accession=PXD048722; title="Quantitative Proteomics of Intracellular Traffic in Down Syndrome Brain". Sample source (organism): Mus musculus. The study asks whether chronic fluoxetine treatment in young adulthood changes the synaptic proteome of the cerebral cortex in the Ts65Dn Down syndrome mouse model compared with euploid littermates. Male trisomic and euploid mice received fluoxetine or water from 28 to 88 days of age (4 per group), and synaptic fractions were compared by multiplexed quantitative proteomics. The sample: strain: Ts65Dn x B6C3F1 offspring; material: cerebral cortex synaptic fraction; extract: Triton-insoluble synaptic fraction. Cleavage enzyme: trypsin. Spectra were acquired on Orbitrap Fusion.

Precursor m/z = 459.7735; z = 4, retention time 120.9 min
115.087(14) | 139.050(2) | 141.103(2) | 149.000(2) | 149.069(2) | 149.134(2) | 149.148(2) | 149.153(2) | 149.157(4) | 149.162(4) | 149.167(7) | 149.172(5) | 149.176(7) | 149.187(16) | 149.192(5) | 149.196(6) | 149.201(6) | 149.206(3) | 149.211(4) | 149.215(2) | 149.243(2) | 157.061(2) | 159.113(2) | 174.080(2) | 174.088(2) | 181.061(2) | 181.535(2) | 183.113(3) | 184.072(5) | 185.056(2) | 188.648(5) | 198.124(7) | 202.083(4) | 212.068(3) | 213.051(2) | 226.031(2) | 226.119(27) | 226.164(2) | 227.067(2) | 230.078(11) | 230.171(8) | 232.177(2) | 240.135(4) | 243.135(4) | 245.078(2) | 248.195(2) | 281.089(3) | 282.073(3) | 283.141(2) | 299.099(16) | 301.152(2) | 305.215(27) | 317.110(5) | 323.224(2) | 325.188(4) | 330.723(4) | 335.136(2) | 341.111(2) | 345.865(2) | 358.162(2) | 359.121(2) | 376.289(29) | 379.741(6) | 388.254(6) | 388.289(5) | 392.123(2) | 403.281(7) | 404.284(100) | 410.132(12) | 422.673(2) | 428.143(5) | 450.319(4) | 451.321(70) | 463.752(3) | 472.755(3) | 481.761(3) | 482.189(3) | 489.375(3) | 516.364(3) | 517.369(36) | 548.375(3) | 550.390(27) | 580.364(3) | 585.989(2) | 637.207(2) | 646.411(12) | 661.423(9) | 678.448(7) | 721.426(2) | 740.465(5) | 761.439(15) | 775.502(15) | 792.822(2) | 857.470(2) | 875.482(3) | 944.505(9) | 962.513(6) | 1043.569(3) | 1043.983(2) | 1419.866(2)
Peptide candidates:
1) (tmtpro)-VLEDNSVPQVK(tmtpro) (99%)
Matched intensity: 68%
Bond coverage: 10 of 10
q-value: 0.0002
From protein: Pyruvate dehydrogenase E1 component subunit beta, mitochondrial (Pdhb, Q9D051)
Location: 337-347
Annotated peaks:
404.284,b1+
451.321,y1+
517.369,b2+
376.289,a1+
226.119,internal PQ
305.215,cleaved tag
550.390,y2+
299.099,internal DNS-H2O
775.502,y4+
761.439,b4+
646.411,b3+
230.078,internal DN
661.423,y3-NH3+
944.505,b6-H2O+
678.448,y3+
198.124,internal PQ-CO
379.741,y4-NH3++
388.254,y4++
962.513,b6+
184.072,internal NS-H2O
317.110,internal DNS
325.188,internal VPQ
202.083,internal NS
243.135,internal LE
489.375,a2+
875.482,b5+
1043.569,b7-H2O+
245.078,internal ED
857.470,b5-H2O+
341.111,internal EDN-H2O
283.141,internal NSV-H2O
226.164,y1++
358.162,internal LED
227.067,internal ED-H2O
359.121,internal EDN
301.152,internal NSV
174.088,internal NS-CO